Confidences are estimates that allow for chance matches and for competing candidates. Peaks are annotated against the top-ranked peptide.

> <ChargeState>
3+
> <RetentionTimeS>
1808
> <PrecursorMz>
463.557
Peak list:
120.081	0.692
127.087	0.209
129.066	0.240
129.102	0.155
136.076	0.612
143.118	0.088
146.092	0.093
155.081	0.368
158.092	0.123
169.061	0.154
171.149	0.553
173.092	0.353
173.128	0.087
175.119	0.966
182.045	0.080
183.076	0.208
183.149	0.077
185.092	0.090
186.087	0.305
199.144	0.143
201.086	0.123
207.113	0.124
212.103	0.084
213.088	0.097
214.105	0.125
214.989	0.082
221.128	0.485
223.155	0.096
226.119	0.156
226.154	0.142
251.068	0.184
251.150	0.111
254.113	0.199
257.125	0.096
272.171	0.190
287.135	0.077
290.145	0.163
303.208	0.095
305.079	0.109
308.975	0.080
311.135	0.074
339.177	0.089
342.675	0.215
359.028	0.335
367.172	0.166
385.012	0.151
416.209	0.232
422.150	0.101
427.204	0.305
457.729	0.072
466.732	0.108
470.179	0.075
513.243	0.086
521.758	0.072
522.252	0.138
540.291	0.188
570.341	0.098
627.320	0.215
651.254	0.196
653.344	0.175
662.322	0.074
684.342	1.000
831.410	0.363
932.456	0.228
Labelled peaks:
y1: 175.119
y2: 290.145
y3: 427.204
y3^2+: 214.105
y4: 540.291
y5: 627.320
y6: 684.342
y6^2+: 342.675
y7: 831.410
y7^2+: 416.209
y8: 932.456
y8^2+: 466.732
b2: 201.086
y1-17: 158.092
y8-18^2+: 457.729
y9-18^2+: 521.758
y9-17^2+: 522.252
b2-18: 183.076
b3-18: 254.113
b4-18: 311.135
a2: 173.092
AG internal: 129.066
GQ internal: 186.087
LH-28 internal: 223.155
LH internal: 251.150
AGQ internal: 257.125
GQT internal: 287.135
imm F: 120.081
Putative IDs:
* EAAGQTFGSLHDR (very high, 99%)
Monoisotopic mass: 1387.6480 Da | Intensity explained: 54% | Bond coverage: 9 of 12 | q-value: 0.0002 | Source protein: TOG domain-containing protein (PTSG_11954, F2U418) | Protein's organism: Salpingoeca rosetta | Neutral mass: 1387.649 Da | Stretches of unproven order: E1-A2, A3-Q5

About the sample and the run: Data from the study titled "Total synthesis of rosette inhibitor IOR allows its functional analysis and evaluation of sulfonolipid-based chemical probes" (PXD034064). The sample was digested using trypsin.